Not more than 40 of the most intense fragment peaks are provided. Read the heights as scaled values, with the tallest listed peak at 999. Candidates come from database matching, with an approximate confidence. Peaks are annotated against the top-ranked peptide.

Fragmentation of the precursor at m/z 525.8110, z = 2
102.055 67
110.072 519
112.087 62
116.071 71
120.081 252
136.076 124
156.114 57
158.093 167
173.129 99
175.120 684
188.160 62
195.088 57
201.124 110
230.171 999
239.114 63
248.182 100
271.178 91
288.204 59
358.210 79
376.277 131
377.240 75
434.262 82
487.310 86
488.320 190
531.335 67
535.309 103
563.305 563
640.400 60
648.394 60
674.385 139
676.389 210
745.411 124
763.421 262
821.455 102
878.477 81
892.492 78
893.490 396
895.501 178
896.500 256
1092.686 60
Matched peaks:
y1 +R: 175.120
y2 +L: 288.204
y4 +IS: 488.320
y6 +GE: 674.385
b1 +(tmt)-F: 377.240
b2 +G: 434.262
b3 +E: 563.305
b4 +I: 676.389
b5 +S: 763.421
y1-NH3: 158.093
y2-NH3: 271.178
y3-NH3: 358.210
b5-H2O: 745.411
a3: 535.309
a4: 648.394
IS-CO internal: 173.129
IS internal: 201.124
imm. E: 102.055
imm. R-NH3: 112.087
imm. F: 120.081
cleaved tag: 230.171
Top hit: (tmt)-FGEISLR
Match probability: 99%
Close rivals: nothing close
Monoisotopic mass: 1049.6072 Da; Error: +0.2 ppm; Explained intensity: 64%; Bond coverage: 6 of 6; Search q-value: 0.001; Taxon: Homo sapiens; Residues whose order the peaks leave open: none

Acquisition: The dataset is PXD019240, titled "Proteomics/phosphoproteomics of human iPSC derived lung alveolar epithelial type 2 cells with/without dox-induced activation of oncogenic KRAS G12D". Source species: Homo sapiens. Sample details: strain: iPSC line with NKX2-1 GFP and SFTPC tdTomato reporters; material: iPSC-derived alveolar epithelial type 2 cells; genotype: doxycycline-inducible KRAS G12D in AAVS1; extract: whole proteome; tmt mix: doxycycline vs vehicle. The enzyme used for digestion was trypsin. What were the spectra measured on? Q Exactive HF-X. The peak lists were processed by MaxQuant, which moves fragments of known charge to their 1+ m/z.